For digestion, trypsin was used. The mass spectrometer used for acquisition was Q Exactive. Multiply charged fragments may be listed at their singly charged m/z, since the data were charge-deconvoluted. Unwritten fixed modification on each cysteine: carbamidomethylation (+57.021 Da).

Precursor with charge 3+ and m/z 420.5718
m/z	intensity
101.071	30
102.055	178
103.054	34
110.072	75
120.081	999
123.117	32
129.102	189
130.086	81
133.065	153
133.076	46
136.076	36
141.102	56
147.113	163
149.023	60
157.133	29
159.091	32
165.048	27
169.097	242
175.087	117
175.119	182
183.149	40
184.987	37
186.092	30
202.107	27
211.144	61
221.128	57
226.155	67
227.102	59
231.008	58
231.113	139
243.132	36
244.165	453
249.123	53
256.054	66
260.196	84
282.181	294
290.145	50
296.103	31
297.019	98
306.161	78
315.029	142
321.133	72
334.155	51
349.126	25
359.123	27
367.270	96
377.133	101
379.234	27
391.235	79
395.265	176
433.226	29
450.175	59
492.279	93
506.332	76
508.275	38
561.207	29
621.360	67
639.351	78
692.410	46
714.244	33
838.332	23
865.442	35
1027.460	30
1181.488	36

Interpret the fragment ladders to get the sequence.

From precursor m/z 420.5718 and charge 3+, the neutral mass comes to 1258.694 Da.

y series, read from the C-terminus, starting from water plus a proton (19.018):
y1 147.113: +128.095 = K
y2 244.165: +97.052 = P
y3 391.235: +147.070 = F
y4 492.279: +101.044 = T
y5 639.351: +147.072 = F
y7 865.442: +226.091 = possibly E + P
Gap from the last y ion to MH+: 394.26 = residues left unassigned

We read the b series from the N-terminus, starting from a proton (1.007):
b2 211.144: +210.137 = possibly L/I + P
b3 282.181: +71.037 = A
b4 395.265: +113.084 = L/I
b6 621.360: +226.095 = possibly E + P

Putting the steps together: [210.137 Da]AL[226.095 Da]FTFPK. This is not a full sequence. L = Leu or Ile.

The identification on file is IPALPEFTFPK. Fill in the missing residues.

IP weighs 210.137, for the gap of 210.137.
PE weighs 226.095, for the gap of 226.095.
Its calculated mass is 1258.696 Da, and the precursor gives 1258.694.

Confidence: 99%
Peak annotations: 102.055 -> imm E, 120.081 -> imm F, 129.102 -> y1-H2O, 130.086 -> y1-NH3, 141.102 -> internal PA-CO, 147.113 -> y1, 169.097 -> internal PA, 183.149 -> a2, 211.144 -> b2, 221.128 -> internal FT-CO, 226.155 -> y2-H2O, 227.102 -> internal PE, 231.113 -> internal FT-H2O, 244.165 -> y2, 249.123 -> internal FT, 282.181 -> b3, 367.270 -> a4, 379.234 -> internal PALP, 391.235 -> y3, 395.265 -> b4, 433.226 -> y7^2+, 492.279 -> y4, 508.275 -> internal PALPE, 621.360 -> b6, 639.351 -> y5, 865.442 -> y7